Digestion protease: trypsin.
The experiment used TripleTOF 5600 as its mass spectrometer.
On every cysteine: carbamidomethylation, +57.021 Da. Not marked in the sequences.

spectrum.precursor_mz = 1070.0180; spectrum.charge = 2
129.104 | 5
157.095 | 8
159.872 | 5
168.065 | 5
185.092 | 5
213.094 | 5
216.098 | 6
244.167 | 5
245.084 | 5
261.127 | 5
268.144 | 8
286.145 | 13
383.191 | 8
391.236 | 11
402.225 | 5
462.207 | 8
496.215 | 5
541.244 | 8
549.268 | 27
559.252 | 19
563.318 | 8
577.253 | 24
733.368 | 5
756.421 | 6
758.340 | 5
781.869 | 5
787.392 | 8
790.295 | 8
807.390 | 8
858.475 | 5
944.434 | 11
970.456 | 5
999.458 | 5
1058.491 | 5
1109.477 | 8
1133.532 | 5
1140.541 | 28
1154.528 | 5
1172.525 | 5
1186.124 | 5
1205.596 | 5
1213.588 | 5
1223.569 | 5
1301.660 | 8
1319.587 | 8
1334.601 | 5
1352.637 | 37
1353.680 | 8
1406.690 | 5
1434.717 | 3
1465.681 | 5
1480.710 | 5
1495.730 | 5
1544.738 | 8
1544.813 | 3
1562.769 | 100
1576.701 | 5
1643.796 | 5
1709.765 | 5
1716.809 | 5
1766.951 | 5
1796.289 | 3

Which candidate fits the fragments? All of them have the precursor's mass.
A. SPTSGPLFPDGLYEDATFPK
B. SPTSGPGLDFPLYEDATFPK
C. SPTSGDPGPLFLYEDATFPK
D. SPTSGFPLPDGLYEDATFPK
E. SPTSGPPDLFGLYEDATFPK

D

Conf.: secure
Fragment annotation:
1562.769,y14
1352.637,y12
1140.541,y10
549.268,a6
577.253,b6
559.252,b6-H2O
286.145,b3
391.236,y3
157.095,a2
1544.738,y14-H2O
383.191,internal LPDG
563.318,y5
787.392,b8
807.390,y7
129.104,y1-H2O
185.092,b2
244.167,y2
733.368,y13++
970.456,y8
999.458,b10
1334.601,y12-H2O
1576.701,b15